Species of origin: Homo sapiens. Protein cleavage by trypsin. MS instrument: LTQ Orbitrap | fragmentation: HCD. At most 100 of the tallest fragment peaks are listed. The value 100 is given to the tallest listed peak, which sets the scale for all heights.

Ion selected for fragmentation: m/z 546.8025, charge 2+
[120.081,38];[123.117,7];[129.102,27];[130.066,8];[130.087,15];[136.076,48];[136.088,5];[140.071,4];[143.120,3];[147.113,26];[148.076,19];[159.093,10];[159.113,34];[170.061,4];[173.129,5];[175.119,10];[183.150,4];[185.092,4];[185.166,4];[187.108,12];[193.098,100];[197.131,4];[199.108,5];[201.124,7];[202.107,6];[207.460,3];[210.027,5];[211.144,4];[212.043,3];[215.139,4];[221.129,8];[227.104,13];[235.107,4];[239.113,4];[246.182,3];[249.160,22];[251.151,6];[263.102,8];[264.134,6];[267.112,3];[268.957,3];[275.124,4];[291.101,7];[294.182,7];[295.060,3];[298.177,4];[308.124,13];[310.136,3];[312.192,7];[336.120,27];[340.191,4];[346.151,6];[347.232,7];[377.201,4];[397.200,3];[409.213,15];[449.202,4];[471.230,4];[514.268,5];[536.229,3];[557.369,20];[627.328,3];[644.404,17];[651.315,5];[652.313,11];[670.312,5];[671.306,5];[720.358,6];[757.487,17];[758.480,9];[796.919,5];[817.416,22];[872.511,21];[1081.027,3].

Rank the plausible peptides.
[Carbamidomethyl]-YDLSPITVK (prob. 85%)

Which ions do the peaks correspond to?
  147.113 y1
  246.182 y2
  347.232 y3
  557.369 y5
  644.404 y6
  757.487 y7
  872.511 y8
  336.120 b2
  449.202 b3
  536.229 b4
  129.102 y1-H2O
  130.087 y1-NH3
  193.098 a1
  308.124 a2
  173.129 internal LS-CO
  183.150 internal PI-CO
  185.092 internal SP
  197.131 internal IT-H2O
  201.124 internal LS
  211.144 internal PI
  215.139 internal IT
  294.182 internal PIT-H2O
  298.177 internal LSP
  312.192 internal PIT
  136.076 immonium Y

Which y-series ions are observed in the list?
y1, y2, y3, y5, y6, y7 and y8.

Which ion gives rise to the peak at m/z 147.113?
m/z 147.113, ion y1, the last residue (K), charge 1+.